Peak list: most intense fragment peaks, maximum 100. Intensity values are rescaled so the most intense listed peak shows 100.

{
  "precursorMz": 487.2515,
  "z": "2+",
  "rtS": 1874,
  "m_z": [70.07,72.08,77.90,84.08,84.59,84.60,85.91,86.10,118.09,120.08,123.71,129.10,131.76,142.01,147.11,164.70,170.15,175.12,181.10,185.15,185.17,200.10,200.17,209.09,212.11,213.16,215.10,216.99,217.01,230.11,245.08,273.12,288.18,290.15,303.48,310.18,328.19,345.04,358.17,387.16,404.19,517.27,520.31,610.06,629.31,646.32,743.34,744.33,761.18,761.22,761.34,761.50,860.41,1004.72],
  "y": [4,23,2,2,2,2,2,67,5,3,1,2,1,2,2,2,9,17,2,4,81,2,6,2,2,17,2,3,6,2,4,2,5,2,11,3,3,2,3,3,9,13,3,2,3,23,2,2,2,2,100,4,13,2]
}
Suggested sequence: LVDEINDR (high)
Modifications: none
Elemental formula: C40H68N12O16
Precursor error: +0.8 ppm
Explained intensity: 78%
Cleavages seen: 7 of 7
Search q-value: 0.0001
Observed mass: 972.488 Da
Ion assignments: {"175.12": "y1", "290.15": "y2", "404.19": "y3", "517.27": "y4", "646.32": "y5", "761.34": "y6", "860.41": "y7", "213.16": "b2", "328.19": "b3", "273.12": "y2-NH3", "387.16": "y3-NH3", "743.34": "y6-H2O", "310.18": "b3-H2O", "185.17": "a2", "215.10": "int(VD)", "245.08": "int(DE)", "72.08": "immonium V", "86.10": "immonium L/I"}

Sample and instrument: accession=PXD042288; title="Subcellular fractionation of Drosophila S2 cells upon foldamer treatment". Material from Drosophila melanogaster was analysed. Recorded for this sample: material: cultured cells; medium: Schneider's Drosophila medium; time: 48 h. Digest: trypsin. Instrument: Q Exactive HF (fragmentation by HCD).